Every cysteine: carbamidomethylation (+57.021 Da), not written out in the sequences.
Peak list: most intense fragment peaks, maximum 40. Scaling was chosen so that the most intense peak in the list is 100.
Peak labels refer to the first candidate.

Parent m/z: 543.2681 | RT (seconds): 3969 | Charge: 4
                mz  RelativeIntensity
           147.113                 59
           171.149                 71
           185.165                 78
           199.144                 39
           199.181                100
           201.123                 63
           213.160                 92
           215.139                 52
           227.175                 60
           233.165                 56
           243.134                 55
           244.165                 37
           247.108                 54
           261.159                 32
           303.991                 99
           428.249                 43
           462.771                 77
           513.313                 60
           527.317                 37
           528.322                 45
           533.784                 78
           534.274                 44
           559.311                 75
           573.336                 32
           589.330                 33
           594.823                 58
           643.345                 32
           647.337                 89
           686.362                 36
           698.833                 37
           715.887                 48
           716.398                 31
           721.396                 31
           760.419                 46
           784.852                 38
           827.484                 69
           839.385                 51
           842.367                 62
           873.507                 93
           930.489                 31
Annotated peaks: y5 = 573.336, y13(2+) = 698.833, y15(2+) +GD = 784.852, y16(2+) +D = 842.367, b2 +FL = 261.159, a2 = 233.165
What it could be:
* FLLLDGDGDGDGHREVEVAR (90%)
Precursor error: -0.8 ppm
Intensity explained: 12%
Protein match: Zinc finger FYVE domain-containing protein 21 (ZFYVE21, Q05B78)
Position in protein: 146-165

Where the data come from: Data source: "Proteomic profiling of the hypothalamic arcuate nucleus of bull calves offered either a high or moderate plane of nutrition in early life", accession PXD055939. The sample is from Bos taurus. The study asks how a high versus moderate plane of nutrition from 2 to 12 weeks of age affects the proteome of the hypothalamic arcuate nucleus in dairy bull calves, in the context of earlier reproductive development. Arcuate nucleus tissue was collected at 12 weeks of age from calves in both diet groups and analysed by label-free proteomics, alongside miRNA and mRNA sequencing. Sample details: material: hypothalamic arcuate nucleus. Peptides were produced with trypsin as the protease. Spectra from Q Exactive HF, fragmentation method HCD.